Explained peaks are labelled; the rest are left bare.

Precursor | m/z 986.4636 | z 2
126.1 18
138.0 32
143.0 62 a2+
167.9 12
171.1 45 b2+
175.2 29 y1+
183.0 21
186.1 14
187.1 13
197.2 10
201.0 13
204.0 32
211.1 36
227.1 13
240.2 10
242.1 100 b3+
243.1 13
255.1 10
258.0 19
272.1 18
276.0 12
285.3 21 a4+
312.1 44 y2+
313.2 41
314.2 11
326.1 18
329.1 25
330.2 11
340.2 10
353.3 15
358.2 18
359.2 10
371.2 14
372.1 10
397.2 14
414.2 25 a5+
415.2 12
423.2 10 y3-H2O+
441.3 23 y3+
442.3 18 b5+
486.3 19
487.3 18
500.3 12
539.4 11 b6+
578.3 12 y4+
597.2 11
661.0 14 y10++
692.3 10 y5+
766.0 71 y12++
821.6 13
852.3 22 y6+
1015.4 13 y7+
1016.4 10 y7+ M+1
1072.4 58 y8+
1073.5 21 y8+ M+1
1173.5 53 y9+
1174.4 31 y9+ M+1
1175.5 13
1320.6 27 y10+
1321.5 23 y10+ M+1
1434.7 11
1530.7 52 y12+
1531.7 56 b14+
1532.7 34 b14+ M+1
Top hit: GIAAEPLFTGYC(+57.02)NHEHR (prob. 99%)
Modified residues: carbamidomethylation on C12
Precursor mass error: +3.5 ppm
Intensity explained: 60%
Cleavages seen: 14 of 16
Taxon: Sus scrofa

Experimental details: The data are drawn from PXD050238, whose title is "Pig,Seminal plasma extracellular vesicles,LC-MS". Species of origin: Sus scrofa domesticus. Conditions of this sample: strain: Yorkshire; material: seminal plasma extracellular vesicles; extract: ultracentrifugation-isolated vesicles, urea lysis, FASP trypsin digest. Protein digestion was performed with trypsin. Data were collected with HCD fragmentation on Orbitrap Fusion. Fragment m/z values are accurate only to about 0.5.